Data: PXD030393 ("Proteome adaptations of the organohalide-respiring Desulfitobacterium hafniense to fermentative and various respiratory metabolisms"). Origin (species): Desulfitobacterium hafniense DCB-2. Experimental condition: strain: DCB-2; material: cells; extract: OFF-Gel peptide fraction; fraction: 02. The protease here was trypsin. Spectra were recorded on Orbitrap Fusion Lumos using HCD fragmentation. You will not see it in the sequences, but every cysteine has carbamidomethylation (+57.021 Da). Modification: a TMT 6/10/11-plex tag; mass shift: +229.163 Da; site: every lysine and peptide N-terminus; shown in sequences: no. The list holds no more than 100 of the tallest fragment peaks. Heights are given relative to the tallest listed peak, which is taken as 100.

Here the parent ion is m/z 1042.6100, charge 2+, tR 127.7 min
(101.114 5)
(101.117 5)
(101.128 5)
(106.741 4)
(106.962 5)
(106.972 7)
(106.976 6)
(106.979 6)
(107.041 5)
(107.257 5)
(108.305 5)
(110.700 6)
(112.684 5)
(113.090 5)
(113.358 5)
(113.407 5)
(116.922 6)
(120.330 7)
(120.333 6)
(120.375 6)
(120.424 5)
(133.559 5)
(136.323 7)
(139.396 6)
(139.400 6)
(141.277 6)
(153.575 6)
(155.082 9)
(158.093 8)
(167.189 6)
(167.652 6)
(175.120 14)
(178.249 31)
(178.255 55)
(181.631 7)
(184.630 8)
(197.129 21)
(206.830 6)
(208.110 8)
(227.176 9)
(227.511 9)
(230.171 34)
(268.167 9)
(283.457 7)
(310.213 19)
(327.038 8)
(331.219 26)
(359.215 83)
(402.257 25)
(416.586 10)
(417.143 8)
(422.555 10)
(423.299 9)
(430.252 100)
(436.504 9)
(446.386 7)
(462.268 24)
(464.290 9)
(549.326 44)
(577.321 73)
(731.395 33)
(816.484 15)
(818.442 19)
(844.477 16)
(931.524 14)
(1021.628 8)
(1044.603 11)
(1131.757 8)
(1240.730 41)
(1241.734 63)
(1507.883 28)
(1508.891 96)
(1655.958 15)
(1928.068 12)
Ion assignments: 155.082: int(PG); 158.093: y1-NH3; 175.120: y1; 197.129: int(PV); 227.176: int(II); 230.171: cleaved tag; 268.167: int(PGL); 310.213: int(LPV); 331.219: a1; 359.215: b1; 402.257: a2; 423.299: int(LPVI); 430.252: b2; 462.268: y4; 464.290: int(PGLPV); 549.326: a3; 577.321: b3; 731.395: b5; 816.484: a6; 818.442: y8; 844.477: b6; 931.524: y9; 1044.603: y10; 1240.730: y12; 1241.734: y12 isotope; 1507.883: y15
Call: EAFPGLPVIIGGIESSLR
Assignment confidence: 0.99
Runners-up: none in contention
Mods: only the fixed ones; Mass error: +8.4 ppm; Bond coverage: 10 of 17; Protein: Radical SAM domain protein (Dhaf_3126, B8G088); Protein's organism: Desulfitobacterium hafniense; Measured neutral mass: 2083.205 Da; Stretches of unproven order: P4-G5, P7-V8, G11-E14, S15-L17